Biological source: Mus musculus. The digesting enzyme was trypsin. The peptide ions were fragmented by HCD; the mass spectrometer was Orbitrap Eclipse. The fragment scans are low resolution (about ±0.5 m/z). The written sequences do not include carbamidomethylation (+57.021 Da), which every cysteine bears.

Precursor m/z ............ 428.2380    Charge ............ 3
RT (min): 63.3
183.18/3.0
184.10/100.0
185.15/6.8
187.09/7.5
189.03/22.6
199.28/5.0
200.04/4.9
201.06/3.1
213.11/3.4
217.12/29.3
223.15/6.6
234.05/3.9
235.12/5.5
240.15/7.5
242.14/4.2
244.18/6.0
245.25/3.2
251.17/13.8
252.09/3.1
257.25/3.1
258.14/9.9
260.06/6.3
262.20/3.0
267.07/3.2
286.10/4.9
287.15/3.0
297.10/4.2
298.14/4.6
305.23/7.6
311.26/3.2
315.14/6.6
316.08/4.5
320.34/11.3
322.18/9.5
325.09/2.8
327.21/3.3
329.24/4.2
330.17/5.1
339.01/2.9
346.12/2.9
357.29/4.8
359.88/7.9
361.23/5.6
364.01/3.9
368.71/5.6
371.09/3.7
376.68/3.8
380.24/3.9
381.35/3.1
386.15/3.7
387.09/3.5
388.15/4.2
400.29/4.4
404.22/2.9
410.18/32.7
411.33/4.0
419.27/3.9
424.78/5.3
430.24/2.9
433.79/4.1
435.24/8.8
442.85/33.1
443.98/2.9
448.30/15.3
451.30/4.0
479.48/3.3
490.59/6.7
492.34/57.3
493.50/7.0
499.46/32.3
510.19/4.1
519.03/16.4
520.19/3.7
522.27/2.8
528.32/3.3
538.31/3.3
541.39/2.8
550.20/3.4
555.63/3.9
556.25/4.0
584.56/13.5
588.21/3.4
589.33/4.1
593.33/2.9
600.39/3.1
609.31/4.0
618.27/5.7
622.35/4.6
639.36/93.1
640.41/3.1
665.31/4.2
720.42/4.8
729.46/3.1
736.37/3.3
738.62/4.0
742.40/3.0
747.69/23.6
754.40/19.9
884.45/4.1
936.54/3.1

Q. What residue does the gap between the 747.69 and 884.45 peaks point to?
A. The match is histidine (H): gap 136.76, residue mass 137.06.

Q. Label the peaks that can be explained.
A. y3 at 361.23, y4 at 448.30, y7 at 747.69, y8 at 884.45, y8^2 at 442.85, y9^2 at 499.46, y11^2 at 584.56, b3 at 286.10, b6 at 665.31, a3 at 258.14

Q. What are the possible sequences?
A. DGLLHEVASTLK - 99%

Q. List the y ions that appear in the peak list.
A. y3, y4, y7, y8, y9 and y11.